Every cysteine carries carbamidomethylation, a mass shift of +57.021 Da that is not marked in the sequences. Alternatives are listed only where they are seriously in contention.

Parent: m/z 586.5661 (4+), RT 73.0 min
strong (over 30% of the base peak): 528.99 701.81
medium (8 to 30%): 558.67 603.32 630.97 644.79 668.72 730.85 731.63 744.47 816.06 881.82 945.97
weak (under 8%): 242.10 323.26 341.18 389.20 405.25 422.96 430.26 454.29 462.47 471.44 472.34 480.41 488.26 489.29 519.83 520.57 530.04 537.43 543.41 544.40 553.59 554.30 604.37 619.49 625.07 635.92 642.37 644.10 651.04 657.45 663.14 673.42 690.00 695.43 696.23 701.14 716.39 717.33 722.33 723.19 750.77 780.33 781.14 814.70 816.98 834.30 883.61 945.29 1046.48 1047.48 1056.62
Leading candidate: IKVIKMAVCEDPDKLDVVRD [firm]
Mods: only the fixed ones
Elemental formula: C101H175N27O32S2
Share of listed intensity explained: 68%
Bond coverage: 13 of 19
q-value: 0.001
Protein match: Uncharacterized hydrolase C25B8.12c (SPAC25B8.12c, Q9UTA6)
Organism: Schizosaccharomyces pombe
Peaks accounted for: b2 (242.10), b3 (341.18), b4 (454.29), y4 (488.26), y4 M+1 (489.29), y9^2+ (528.99), y5 (603.32), y5 M+1 (604.37), y16^3+ (630.97), b11^2+ (644.79), y11^2+ (651.04), y17^3+ (668.72), y18^3+ (701.81), y6 (716.39), y6 M+1 (717.33), y12^2+ (730.85), y19^3+ (744.47), y13^2+ (780.33), b14^2+ (814.70), y14^2+ (816.06), y15^2+ (881.82)

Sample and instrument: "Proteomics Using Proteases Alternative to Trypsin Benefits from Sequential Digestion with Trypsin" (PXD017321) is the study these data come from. Species of origin: Schizosaccharomyces pombe OY26. Sample conditions: strain: oy26; material: whole cell lysate; extract: in-gel digest with GluC. The digesting enzyme was Glu-C. Setup: LTQ Orbitrap Elite, CID. Expect fragment mass errors of up to 0.5 m/z.